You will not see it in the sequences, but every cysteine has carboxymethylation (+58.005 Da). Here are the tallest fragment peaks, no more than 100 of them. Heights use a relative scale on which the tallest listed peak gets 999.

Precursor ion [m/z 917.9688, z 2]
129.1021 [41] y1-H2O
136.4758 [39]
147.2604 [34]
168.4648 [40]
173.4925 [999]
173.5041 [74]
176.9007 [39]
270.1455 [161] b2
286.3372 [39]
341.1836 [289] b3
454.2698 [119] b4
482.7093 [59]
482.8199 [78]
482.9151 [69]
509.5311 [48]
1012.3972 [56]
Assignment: [Formyl]-LQALANEQAAAAHELEK (unlikely, 35%); or another sequence or form (likely, 65%)

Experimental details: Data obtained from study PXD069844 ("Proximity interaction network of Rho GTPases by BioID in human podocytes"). The sample is from Homo sapiens. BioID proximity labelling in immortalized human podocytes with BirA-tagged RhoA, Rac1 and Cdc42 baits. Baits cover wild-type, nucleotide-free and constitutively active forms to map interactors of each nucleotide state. Sample details: material: immortalized podocytes, streptavidin pulldown; treatment: BioID bait Cdc42; genotype: wild type. Protein digestion was performed with trypsin. Data were collected on Orbitrap Fusion.